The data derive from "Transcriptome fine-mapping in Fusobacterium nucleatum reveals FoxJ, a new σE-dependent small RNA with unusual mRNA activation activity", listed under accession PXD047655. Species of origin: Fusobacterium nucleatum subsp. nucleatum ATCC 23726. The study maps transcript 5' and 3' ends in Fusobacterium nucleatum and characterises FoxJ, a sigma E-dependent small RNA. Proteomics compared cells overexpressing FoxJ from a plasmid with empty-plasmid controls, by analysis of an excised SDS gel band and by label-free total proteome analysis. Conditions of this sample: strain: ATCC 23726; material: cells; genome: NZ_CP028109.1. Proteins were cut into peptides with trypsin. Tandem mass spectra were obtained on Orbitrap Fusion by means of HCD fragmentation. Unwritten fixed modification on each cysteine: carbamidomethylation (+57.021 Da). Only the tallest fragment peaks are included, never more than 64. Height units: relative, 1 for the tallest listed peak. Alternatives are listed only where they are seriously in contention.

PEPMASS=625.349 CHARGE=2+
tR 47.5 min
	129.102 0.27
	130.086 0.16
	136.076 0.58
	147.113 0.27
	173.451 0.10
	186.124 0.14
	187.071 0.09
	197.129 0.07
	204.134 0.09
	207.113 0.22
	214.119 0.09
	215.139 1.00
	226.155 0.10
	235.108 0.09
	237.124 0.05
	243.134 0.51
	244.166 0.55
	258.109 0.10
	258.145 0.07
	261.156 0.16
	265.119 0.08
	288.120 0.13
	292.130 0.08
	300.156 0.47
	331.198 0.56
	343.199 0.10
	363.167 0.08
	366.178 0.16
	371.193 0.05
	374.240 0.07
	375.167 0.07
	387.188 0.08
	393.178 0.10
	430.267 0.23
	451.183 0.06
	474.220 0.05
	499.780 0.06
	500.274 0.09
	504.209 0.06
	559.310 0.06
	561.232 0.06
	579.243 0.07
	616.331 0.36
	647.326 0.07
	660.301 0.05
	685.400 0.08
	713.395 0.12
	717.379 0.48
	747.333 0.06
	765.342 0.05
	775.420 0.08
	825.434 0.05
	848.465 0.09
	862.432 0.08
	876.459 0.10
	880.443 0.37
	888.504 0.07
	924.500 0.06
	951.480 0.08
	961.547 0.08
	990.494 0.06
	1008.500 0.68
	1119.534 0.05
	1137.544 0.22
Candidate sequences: {"TIRENVYLGGK": 0.50, "TIRENVYIGGK": 0.50}
Peak labels (best match): 129.102 [y1-H2O]; 130.086 [y1-NH3]; 136.076 [Imm-Y]; 147.113 [y1]; 186.124 [y2-H2O]; 197.129 [b2-H2O]; 204.134 [y2]; 215.139 [b2]; 261.156 [y3]; 374.240 [y4]; 685.400 [a6]; 713.395 [b6]; 848.465 [a7]; 862.432 [y8-NH3]; 876.459 [b7]